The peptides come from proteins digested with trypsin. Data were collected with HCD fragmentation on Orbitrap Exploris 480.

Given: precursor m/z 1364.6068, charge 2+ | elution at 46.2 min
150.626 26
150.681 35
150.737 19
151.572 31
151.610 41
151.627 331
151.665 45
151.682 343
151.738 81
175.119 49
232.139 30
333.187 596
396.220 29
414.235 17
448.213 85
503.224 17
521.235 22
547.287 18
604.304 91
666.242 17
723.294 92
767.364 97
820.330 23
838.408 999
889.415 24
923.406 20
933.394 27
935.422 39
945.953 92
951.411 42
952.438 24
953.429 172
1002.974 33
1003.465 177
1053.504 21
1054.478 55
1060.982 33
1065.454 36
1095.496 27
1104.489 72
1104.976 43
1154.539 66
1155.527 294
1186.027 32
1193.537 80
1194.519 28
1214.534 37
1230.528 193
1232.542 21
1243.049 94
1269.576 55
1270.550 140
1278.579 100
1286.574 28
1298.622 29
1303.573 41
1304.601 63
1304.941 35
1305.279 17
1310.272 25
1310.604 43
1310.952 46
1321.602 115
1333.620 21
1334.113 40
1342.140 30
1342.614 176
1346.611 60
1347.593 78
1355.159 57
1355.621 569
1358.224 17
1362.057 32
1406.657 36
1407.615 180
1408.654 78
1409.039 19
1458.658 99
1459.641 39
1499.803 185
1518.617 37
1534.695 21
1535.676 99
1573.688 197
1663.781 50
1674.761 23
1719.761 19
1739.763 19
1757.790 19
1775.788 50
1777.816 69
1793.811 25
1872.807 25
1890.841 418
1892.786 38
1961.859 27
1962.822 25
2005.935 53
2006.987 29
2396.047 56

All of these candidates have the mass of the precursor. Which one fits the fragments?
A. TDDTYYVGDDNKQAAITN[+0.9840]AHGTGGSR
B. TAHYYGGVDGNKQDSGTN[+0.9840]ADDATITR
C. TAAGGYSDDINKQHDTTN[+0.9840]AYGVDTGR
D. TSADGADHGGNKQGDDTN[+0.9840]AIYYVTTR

Result: C, TAAGGYSDDINKQHDTTN[+0.9840]AYGVDTGR.

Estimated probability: 99%
Assignments: 175.119 y1 | 232.139 y2 | 333.187 y3 | 448.213 y4 | 503.224 b6-H2O | 521.235 b6 | 547.287 y5 | 604.304 y6 | 723.294 b8 | 767.364 y7 | 838.408 y8 | 889.415 y16++ | 923.406 a10 | 933.394 b10-H2O | 935.422 y9-H2O | 945.953 y17++ | 951.411 b10 | 953.429 y9 | 1003.465 y18++ | 1054.478 y10 | 1060.982 y19++ | 1065.454 b11 | 1095.496 y20-H2O++ | 1104.489 y20++ | 1155.527 y11 | 1186.027 y21++ | 1193.537 b12 | 1214.534 y22++ | 1243.049 y23++ | 1269.576 y24-H2O++ | 1270.550 y12 | 1278.579 y24++ | 1303.573 b13-H2O | 1321.602 b13 | 1355.621 precursor-H2O++ | 1407.615 y13 | 1458.658 b14 | 1518.617 y14-NH3 | 1535.676 y14 | 1573.688 b15 | 1663.781 y15 | 1674.761 b16 | 1757.790 b17-H2O | 1775.788 b17 | 1777.816 y16 | 1872.807 b18-H2O | 1890.841 b18 | 1961.859 b19 | 2005.935 y18 | 2396.047 b23